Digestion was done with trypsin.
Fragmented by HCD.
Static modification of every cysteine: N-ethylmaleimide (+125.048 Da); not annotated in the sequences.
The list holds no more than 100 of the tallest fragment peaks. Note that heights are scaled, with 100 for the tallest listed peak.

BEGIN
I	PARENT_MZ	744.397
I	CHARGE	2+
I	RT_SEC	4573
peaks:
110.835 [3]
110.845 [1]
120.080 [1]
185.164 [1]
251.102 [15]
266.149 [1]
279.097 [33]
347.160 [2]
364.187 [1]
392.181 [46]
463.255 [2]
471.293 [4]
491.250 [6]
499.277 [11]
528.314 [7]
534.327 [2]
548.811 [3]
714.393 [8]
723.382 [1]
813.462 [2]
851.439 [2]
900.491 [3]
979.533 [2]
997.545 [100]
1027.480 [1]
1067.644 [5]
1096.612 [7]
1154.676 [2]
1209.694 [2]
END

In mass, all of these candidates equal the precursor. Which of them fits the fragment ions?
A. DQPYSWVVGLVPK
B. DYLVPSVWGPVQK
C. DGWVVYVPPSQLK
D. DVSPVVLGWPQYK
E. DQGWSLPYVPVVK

B, namely DYLVPSVWGPVQK. Number of matched b and y ions: 0 for A, 13 for B, 0 for C, 0 for D and 0 for E.

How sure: secure, 99%
Annotated peaks:
mz,ion
471.293,y4
528.314,y5
714.393,y6
813.462,y7
900.491,y8
997.545,y9
499.277,y9++
1096.612,y10
548.811,y10++
1209.694,y11
279.097,b2
392.181,b3
491.250,b4
979.533,y9-H2O
251.102,a2
364.187,a3
463.255,a4